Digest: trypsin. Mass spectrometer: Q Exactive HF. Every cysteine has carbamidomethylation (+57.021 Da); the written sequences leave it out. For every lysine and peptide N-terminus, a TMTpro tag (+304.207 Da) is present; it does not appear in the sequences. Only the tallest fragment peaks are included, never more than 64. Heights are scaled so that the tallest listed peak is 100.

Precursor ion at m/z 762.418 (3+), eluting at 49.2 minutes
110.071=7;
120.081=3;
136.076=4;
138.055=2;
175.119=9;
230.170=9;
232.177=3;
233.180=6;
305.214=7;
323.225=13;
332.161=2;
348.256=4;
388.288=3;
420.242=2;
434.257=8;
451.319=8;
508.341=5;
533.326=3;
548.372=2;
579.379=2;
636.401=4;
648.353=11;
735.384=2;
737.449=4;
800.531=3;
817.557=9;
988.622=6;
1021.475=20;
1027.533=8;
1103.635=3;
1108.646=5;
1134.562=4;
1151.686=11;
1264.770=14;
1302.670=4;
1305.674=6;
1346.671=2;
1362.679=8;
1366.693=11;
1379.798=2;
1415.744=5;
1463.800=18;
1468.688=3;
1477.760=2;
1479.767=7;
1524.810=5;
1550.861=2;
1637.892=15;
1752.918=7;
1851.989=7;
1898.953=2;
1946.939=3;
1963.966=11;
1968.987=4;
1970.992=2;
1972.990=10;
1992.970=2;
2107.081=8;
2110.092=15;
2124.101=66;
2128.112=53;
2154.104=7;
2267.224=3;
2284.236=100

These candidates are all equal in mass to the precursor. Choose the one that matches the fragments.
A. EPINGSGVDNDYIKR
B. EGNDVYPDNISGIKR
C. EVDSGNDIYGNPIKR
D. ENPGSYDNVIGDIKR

The answer is C, EVDSGNDIYGNPIKR. Per candidate, the matched b and y ions number 3 for A, 3 for B, 17 for C and 3 for D.

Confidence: almost certain, 99%
Marked peaks: imm(Y) at 136.076; y1+ at 175.119; whole tag at 305.214; b1+ at 434.257; b2+ at 533.326; b3+ at 648.353; b4+ at 735.384; y4-NH3+ at 800.531; y4+ at 817.557; y6+ at 988.622; b7+ at 1021.475; b8+ at 1134.562; y7+ at 1151.686; y8+ at 1264.770; y9+ at 1379.798; b11+ at 1468.688; y11+ at 1550.861; y12+ at 1637.892; y13+ at 1752.918; y14+ at 1851.989